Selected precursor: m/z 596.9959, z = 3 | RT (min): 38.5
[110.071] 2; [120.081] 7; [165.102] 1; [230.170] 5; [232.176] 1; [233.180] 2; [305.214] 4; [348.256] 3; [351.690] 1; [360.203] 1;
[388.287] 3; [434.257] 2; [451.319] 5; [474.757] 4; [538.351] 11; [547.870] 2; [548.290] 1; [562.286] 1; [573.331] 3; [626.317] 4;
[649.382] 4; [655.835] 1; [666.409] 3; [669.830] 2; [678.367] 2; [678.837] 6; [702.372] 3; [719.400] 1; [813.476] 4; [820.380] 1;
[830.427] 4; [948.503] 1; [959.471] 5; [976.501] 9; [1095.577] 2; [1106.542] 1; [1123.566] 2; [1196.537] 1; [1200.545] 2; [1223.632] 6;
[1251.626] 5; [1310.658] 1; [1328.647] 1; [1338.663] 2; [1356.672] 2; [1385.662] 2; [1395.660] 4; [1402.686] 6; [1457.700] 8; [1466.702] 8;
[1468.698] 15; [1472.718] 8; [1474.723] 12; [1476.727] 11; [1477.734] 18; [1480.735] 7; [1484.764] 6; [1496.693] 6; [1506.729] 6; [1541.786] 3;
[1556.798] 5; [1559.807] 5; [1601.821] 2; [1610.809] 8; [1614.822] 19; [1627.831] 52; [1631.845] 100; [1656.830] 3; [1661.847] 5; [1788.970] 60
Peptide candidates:
* (tmtpro)-EREQEFQSK(tmtpro), probability 0.99
Chemical formula: C65[13C]14H127N17[15N]4O25 | Calculated monoisotopic mass: 1787.9663 Da | Mass error: -0.2 ppm | Share of listed intensity explained: 31% | Cleavages seen: 6 of 8 | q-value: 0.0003 | Observed mass: 1787.966 Da | Order not fixed by the main ion series: R2-E3, Q4-E5
Marked peaks: 120.081 = immonium F | 305.214 = cleaved tag | 351.690 = b3-17^2 | 360.203 = b3^2 | 434.257 = b1 | 451.319 = y1 | 538.351 = y2 | 562.286 = b6^2 | 573.331 = b2-17 | 626.317 = b7^2 | 649.382 = y3-17 | 666.409 = y3 | 669.830 = b8^2 | 678.367 = y8^2 | 702.372 = b3-17 | 719.400 = b3 | 813.476 = y4 | 830.427 = b4-17 | 948.503 = a5 | 959.471 = b5-17 | 976.501 = b5 | 1095.577 = a6 | 1106.542 = b6-17 | 1123.566 = b6 | 1223.632 = a7 | 1251.626 = b7 | 1310.658 = a8 | 1338.663 = b8 | 1788.970 = prec

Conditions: The sample under study is from Rattus norvegicus. Recorded for this sample: material: hippocampus; time: aged (70 weeks old at start); extract: phosphopeptide enrichment; tmt mix: ethanol gavage and water gavage rats; fraction: 5. Proteins were subjected to digestion with trypsin. Acquisition was done on Q Exactive HF.